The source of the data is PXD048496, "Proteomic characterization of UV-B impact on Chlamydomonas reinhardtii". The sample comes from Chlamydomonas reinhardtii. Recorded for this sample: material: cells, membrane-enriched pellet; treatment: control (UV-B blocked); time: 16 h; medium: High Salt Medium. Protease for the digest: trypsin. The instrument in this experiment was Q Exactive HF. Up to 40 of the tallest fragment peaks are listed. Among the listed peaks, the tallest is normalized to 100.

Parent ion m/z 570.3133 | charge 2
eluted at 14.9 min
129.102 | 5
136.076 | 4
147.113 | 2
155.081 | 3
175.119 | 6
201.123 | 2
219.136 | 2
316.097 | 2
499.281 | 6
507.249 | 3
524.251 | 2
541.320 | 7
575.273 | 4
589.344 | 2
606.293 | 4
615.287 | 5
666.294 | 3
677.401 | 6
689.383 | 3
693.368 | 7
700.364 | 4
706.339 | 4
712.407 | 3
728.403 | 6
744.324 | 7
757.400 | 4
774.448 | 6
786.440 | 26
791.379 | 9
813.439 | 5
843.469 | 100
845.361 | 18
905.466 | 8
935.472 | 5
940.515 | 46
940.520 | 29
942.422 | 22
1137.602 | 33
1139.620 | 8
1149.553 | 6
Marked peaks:
y1 +R 175.119
y8 786.440
y9 +G 843.469
y10 +P 940.520
y7-NH3 712.407
prec 1139.620
Sequence: GAAPGGGGEVVLR
Conf.: high, 90%
PTMs: none
Elemental formula: C48H82N16O16
Calculated mass: 1138.6095 Da
Intensity explained: 40%
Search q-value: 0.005
Protein match: Uncharacterized protein (CHLRE_09g400367v5, A8J7U7)
Location: 154-166
Species: Chlamydomonas reinhardtii
Residues the ladder does not order: G1-A3, G6-L12